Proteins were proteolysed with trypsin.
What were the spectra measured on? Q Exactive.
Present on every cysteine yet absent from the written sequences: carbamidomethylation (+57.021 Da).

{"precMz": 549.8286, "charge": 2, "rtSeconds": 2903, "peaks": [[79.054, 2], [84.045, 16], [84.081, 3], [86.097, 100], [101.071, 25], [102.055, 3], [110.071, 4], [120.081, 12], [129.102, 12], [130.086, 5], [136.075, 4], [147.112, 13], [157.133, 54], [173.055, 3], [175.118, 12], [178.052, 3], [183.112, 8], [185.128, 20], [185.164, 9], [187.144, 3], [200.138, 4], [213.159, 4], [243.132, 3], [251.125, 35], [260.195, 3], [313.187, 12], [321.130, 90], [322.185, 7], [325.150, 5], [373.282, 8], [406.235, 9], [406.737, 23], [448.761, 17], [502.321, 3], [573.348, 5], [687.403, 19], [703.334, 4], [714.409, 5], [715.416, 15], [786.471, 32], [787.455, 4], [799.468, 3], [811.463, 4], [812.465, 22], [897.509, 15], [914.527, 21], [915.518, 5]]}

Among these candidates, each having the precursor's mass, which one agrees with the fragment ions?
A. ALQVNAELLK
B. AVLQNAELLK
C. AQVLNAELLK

A, that is, ALQVNAELLK.

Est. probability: 99%
Peak assignments: 86.097 (immonium L/I); 157.133 (a2); 786.471 (y7); 101.071 (immonium Q); 914.527 (y8); 185.128 (b2); 687.403 (y6); 448.761 (y8-H2O(2+)); 84.045 (immonium E-H2O); 897.509 (y8-NH3); 147.112 (y1); 313.187 (b3); 129.102 (y1-H2O); 373.282 (y3); 130.086 (y1-NH3); 502.321 (y4); 260.195 (y2); 84.081 (immonium K-NH3); 243.132 (internal-EL); 102.055 (immonium E)